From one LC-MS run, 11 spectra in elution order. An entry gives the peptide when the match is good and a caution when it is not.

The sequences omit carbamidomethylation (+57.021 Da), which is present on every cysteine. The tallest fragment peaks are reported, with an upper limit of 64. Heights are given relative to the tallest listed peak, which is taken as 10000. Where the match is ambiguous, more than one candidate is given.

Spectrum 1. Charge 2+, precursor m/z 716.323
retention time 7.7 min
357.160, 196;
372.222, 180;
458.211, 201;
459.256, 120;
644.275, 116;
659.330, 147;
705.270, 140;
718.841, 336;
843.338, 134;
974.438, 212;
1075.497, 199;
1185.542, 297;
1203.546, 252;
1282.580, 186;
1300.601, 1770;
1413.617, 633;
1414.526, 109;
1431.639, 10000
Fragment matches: b(3) = 357.160 | y(3) = 372.222 | b(4) = 458.211 | y(4) = 459.256 | b(6) = 644.275 | y(6) = 659.330 | y(9) = 974.438 | y(10) = 1075.497 | y(11)-H2O = 1185.542 | y(11) = 1203.546 | y(12)-H2O = 1282.580 | y(12) = 1300.601 | precursor = 1431.639
Best candidate: MPQTGEEAESPQK [99%]
Modified residues: none | Share of listed intensity explained: 91%

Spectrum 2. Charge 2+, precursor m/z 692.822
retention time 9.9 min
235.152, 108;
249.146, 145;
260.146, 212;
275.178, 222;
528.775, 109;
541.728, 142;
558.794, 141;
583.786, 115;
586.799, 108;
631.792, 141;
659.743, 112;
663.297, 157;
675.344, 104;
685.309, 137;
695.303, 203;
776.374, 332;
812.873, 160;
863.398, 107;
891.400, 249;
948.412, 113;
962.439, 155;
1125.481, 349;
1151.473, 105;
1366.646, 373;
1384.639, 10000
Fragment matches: b(2) = 260.146 | y(6) = 663.297 | y(7) = 776.374 | y(8) = 891.400 | y(9) = 962.439 | precursor = 1384.639
Best candidate: KMYADLDNEASK [90%]
Modified residues: none | Share of listed intensity explained: 79%

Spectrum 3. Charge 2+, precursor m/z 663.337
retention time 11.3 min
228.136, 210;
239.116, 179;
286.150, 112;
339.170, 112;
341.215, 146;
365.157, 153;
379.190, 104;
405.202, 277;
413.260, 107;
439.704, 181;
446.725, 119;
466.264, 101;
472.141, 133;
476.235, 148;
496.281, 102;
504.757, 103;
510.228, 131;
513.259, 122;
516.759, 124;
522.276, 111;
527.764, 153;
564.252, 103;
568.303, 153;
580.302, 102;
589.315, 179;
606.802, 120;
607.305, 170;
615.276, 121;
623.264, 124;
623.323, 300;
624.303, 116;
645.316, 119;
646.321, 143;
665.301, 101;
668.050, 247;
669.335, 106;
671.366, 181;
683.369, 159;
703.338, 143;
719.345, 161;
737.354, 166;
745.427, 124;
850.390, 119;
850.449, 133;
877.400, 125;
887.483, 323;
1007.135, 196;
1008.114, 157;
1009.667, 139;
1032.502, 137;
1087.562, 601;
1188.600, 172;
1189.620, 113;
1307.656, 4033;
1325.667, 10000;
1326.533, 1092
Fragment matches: b(2) = 239.116 | y(3) = 405.202 | y(4) = 476.235 | b(5) = 510.228 | b(10)-H2O^2 = 516.759 | y(5) = 589.315 | b(6) = 623.323 | b(7)-H2O = 719.345 | b(7) = 737.354 | b(8) = 850.449 | y(8) = 887.483 | b(10)-H2O = 1032.502 | y(10) = 1087.562 | y(11) = 1188.600 | precursor = 1325.667
Best candidate: HTAEALNLAEEK [90%]
Modified residues: none | Share of listed intensity explained: 56%

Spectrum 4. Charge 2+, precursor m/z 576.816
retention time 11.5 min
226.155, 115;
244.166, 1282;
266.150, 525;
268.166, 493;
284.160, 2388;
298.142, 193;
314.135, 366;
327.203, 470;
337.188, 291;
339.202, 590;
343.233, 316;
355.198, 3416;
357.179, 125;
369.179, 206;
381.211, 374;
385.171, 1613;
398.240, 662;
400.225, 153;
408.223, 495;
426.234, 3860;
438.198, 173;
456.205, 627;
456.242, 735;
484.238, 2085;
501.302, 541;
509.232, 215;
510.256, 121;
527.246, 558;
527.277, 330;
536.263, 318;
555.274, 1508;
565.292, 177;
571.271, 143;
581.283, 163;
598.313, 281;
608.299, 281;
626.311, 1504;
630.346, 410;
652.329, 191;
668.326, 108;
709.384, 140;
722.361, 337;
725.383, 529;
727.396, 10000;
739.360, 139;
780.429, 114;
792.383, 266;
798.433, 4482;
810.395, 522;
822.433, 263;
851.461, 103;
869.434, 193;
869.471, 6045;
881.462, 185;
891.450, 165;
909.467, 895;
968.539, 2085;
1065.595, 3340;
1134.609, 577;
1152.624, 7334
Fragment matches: y(2)-H2O = 226.155 | y(2) = 244.166 | b(3)-H2O = 266.150 | int PVA = 268.166 | b(3) = 284.160 | int APE = 298.142 | int PES = 314.135 | a(4) = 327.203 | b(4)-H2O = 337.188 | int PVAA = 339.202 | y(3) = 343.233 | b(4) = 355.198 | int AAPE = 369.179 | int APES = 385.171 | a(5) = 398.240 | b(5)-H2O = 408.223 | b(5) = 426.234 | int PESAV = 484.238 | y(5) = 501.302 | y(6) = 630.346 | b(7) = 652.329 | y(7)-H2O = 709.384 | y(7) = 727.396 | b(8) = 739.360 | y(8)-H2O = 780.429 | b(9)-H2O = 792.383 | y(8) = 798.433 | b(9) = 810.395 | y(9)-H2O = 851.461 | y(9) = 869.471 | b(10)-H2O = 891.450 | b(10) = 909.467 | y(10) = 968.539 | y(11) = 1065.595 | precursor = 1152.624
Best candidate: SPVAAPESAVPK [99%]
Modified residues: none | Share of listed intensity explained: 85%

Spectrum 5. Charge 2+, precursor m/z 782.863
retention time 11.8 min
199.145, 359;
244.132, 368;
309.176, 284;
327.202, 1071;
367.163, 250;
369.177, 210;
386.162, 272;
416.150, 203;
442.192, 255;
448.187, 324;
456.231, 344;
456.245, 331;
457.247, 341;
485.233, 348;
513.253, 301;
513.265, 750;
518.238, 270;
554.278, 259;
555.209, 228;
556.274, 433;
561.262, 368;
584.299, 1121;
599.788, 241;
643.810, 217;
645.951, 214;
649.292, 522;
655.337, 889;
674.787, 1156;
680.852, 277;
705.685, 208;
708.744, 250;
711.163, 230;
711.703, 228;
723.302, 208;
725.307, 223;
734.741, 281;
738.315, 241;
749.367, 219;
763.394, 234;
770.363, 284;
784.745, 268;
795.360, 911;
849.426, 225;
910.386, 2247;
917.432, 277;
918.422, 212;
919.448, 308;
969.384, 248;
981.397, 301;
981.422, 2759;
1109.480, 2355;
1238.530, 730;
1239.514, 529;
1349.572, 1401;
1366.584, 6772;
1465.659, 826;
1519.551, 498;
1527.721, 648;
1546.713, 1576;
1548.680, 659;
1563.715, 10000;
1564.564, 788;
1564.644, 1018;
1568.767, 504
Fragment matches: b(2) = 199.145 | b(3) = 327.202 | int QEGA = 386.162 | b(4) = 456.245 | b(5) = 513.265 | y(5) = 561.262 | b(6) = 584.299 | b(7) = 655.337 | y(13)-H2O^2 = 674.787 | b(8) = 770.363 | y(7) = 795.360 | y(8) = 910.386 | b(9) = 917.432 | y(9) = 981.422 | y(11) = 1109.480 | y(12) = 1238.530 | y(13) = 1366.584 | y(14) = 1465.659
Best candidate: VVQEGAADFSEDAAR [99%]
Modified residues: none | Share of listed intensity explained: 46%

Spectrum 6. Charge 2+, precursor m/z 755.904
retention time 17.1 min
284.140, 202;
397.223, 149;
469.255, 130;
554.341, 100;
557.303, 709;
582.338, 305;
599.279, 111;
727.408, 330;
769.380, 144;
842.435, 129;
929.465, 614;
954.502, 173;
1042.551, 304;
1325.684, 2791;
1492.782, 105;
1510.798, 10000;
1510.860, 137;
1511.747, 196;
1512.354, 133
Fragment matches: int PWI = 397.223 | b(4) = 469.255 | a(5) = 554.341 | y(5) = 557.303 | b(5) = 582.338 | int PWISD = 599.279 | y(7) = 727.408 | y(8) = 842.435 | y(9) = 929.465 | b(9) = 954.502 | y(10) = 1042.551 | y(12) = 1325.684 | precursor = 1510.798
Best candidate: GKPWISDGIPIDGR [90%]
Modified residues: none | Share of listed intensity explained: 95%

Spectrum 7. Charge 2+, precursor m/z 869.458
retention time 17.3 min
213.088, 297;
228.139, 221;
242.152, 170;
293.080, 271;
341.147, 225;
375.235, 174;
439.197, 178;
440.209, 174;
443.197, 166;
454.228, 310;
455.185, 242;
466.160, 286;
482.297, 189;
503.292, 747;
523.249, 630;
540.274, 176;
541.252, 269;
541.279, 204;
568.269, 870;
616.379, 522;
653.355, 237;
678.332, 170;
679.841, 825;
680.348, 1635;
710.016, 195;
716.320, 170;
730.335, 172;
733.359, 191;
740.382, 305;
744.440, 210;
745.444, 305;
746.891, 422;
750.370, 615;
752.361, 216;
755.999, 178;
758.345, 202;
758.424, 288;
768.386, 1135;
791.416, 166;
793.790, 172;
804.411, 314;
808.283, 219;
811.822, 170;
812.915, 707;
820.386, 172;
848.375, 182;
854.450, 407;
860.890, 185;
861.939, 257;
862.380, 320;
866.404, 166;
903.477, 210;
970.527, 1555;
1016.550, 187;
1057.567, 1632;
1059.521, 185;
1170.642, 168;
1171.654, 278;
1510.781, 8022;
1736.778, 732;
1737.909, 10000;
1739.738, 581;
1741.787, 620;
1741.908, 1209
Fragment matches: int PD = 213.088 | b(2) = 228.139 | int QL = 242.152 | int PDQ = 341.147 | y(3) = 375.235 | b(4) = 440.209 | int PDQL = 454.228 | int NPDQ = 455.185 | y(4) = 503.292 | a(5) = 540.274 | b(5) = 568.269 | y(5) = 616.379 | y(6) = 744.440 | y(13)-H2O^2 = 746.891 | b(7)-H2O = 750.370 | b(7) = 768.386 | y(14)-NH3^2 = 804.411 | y(14)^2 = 812.915 | y(8) = 970.527 | y(9) = 1057.567 | y(10) = 1170.642 | y(13) = 1510.781 | precursor = 1737.909
Best candidate: INPDQLSPEQIQSIR [99%]
Modified residues: none | Share of listed intensity explained: 68%

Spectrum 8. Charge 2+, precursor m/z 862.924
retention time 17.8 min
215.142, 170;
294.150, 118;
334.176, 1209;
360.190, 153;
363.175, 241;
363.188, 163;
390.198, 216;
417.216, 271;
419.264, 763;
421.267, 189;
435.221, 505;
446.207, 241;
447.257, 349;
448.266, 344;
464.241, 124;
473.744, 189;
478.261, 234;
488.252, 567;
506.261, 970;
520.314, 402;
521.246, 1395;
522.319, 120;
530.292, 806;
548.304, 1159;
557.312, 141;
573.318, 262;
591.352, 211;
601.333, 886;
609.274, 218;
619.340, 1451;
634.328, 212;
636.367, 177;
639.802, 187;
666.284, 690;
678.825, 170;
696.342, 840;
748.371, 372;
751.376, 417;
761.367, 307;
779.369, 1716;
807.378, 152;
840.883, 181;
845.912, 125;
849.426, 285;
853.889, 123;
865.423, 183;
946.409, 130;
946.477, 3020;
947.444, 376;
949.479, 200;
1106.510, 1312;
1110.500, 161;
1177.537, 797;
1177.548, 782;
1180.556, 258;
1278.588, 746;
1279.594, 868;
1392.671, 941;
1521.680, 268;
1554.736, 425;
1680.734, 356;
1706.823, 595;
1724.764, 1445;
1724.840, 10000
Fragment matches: b(3) = 334.176 | y(3) = 363.175 | a(4) = 419.264 | int GYIT = 435.221 | int ITAC = 446.207 | b(4) = 447.257 | y(9)^2 = 473.744 | a(5) = 520.314 | y(5) = 521.246 | b(5)-H2O = 530.292 | b(5) = 548.304 | a(6) = 591.352 | b(6)-H2O = 601.333 | b(6) = 619.340 | y(6) = 634.328 | y(12)^2 = 639.802 | y(13)^2 = 696.342 | y(7) = 748.371 | a(7) = 751.376 | b(7)-H2O = 761.367 | b(7) = 779.369 | y(8) = 849.426 | y(9) = 946.477 | y(10) = 1106.510 | y(11) = 1177.548 | y(12) = 1278.588 | y(12) iso1 = 1279.594 | y(14) = 1554.736 | precursor = 1724.840
Best candidate: LGYITACPTNLGTGMR [60%]; else LGYLTACPTNLGTGMR [35%]
I/L variants: identical fragment masses.

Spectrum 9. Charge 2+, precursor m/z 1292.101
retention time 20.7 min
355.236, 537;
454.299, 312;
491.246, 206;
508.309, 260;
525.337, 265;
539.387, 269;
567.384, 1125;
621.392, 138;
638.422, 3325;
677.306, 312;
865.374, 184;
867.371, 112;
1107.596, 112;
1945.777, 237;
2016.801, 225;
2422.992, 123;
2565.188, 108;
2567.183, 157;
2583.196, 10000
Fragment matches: b(3) = 355.236 | b(4) = 454.299 | y(4) = 491.246 | a(5) = 539.387 | b(5) = 567.384 | b(6)-NH3 = 621.392 | b(6) = 638.422 | y(6) = 677.306 | y(8) = 865.374 | b(10) = 1107.596 | y(17) = 1945.777 | y(18) = 2016.801 | precursor = 2583.196
Best candidate: LLQVLAPDEQGFYDEGMGETNEK [90%]
Modified residues: none | Share of listed intensity explained: 94%

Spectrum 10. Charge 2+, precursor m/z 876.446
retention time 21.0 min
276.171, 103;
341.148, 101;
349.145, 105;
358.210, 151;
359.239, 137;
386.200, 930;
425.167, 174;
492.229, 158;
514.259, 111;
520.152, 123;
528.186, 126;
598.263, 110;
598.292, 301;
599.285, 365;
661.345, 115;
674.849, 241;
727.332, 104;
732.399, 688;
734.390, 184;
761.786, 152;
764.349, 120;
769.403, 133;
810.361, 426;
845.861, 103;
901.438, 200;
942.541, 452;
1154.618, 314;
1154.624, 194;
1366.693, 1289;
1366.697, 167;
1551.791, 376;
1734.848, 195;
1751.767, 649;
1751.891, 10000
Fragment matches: a(4) = 358.210 | y(3) = 359.239 | b(4) = 386.200 | int PDPD = 425.167 | y(12)-H2O^2 = 674.849 | y(6) = 732.399 | b(8) = 810.361 | y(8) = 942.541 | y(10) = 1154.618 | y(12) = 1366.697 | y(14) = 1551.791 | precursor = 1751.891
Best candidate: LSGQPDPDPLPFEAIR [90%]
Modified residues: none | Share of listed intensity explained: 74%

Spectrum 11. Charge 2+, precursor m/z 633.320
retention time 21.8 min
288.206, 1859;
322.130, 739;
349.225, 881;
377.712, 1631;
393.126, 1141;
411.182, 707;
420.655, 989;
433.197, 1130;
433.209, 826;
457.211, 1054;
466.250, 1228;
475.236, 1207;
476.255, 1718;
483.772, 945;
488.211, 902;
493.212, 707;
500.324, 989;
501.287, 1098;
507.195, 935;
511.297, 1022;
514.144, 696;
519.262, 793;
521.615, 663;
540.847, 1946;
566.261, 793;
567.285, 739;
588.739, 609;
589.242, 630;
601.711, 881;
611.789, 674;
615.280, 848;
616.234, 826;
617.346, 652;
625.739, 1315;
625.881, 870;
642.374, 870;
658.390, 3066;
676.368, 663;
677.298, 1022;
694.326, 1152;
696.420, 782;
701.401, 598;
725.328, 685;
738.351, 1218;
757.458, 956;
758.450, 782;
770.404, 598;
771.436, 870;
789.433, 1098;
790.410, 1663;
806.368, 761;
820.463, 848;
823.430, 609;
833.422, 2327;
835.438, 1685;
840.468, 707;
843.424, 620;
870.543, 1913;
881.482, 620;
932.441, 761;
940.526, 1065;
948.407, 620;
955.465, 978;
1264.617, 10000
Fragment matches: b(4) = 433.209 | y(4) = 476.255 | b(6) = 677.298 | b(8)-CH4SO = 823.430 | y(7) = 833.422
Best candidate: IGFDPM[+15.9949]LPGFR [90%]
Modified residues: oxidation on M6 | Share of listed intensity explained: 9%

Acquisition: The sample was prepared from Akkermansia muciniphila ATCC BAA-835. Recorded for this sample: strain: ATCC BAA-835; treatment: monoculture; medium: BHI base medium; material: cell pellet; time: 24 h. Digestion enzyme: trypsin. The instrument used was timsTOF Pro.